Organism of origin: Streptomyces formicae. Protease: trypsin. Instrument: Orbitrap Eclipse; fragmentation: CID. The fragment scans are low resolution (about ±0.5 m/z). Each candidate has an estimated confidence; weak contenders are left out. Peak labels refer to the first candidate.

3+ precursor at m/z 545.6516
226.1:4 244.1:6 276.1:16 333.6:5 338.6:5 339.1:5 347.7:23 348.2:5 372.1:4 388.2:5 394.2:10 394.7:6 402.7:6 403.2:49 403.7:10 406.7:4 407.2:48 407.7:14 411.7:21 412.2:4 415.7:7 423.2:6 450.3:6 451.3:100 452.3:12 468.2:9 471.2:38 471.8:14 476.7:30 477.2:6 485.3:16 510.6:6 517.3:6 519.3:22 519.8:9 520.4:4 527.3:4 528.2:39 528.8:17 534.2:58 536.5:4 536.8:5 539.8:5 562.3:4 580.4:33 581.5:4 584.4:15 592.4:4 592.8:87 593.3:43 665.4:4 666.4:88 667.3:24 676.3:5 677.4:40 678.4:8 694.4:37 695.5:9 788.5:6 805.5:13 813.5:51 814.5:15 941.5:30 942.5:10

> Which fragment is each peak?
mz,ion
451.3,y1
580.4,y2
694.4,y3
347.7,y3++
411.7,y4++
485.3,y5++
519.3,b2
666.4,b3
813.5,b4
407.2,b4++
941.5,b5
471.2,b5++
528.2,b6++
592.8,b7++
562.3,y2-H2O
676.3,y3-H2O
677.4,y3-NH3
805.5,y4-NH3
402.7,y4-H2O++
452.3,y1 13C
581.5,y2 13C
667.3,b3 13C
678.4,y3-NH3 13C
695.5,y3 13C
814.5,b4 13C
942.5,b5 13C

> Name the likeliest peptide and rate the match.
(+304.21)-TIFFQNEK(+304.21)
Conf.: 99%